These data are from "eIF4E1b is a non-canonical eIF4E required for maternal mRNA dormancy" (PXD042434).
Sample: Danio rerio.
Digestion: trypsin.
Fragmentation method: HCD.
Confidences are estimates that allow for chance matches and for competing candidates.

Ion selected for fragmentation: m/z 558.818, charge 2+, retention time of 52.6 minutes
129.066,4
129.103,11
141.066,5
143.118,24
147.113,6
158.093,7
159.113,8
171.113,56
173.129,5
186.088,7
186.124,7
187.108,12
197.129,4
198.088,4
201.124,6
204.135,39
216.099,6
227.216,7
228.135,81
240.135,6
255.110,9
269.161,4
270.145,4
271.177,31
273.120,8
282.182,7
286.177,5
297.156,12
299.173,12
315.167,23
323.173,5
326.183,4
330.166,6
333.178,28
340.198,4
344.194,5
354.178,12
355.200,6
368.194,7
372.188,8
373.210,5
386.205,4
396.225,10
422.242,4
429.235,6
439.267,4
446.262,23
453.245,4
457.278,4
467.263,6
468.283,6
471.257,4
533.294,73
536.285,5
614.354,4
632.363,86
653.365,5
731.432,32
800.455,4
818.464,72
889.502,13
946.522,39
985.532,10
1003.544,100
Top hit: LGGASVVSLEGK
Posterior probability: 99%
Runners-up: -
Formula: C48H85N13O17; Explained intensity: 85%; Species: Danio rerio; Order not shown by the fragments: none
Peak identities:
147.11  y1
204.14  y2
333.18  y3
446.26  y4
533.29  y5
632.36  y6
731.43  y7
818.46  y8
889.50  y9
946.52  y10
1003.54  y11
171.11  b2
228.14  b3
299.17  b4
386.21  b5
129.10  y1-H2O
186.12  y2-H2O
187.11  y2-NH3
315.17  y3-H2O
429.24  y4-NH3
614.35  y6-H2O
800.46  y8-H2O
985.53  y11-H2O
368.19  b5-H2O
467.26  b6-H2O
653.37  b8-H2O
143.12  a2
271.18  a4
129.07  int. GA
173.13  int. SL-CO
186.09  int. GGA
198.09  int. GAS-H2O
201.12  int. SL
216.10  int. GAS
273.12  int. GGAS
286.18  int. SVV
330.17  int. SLE
373.21  int. SVVS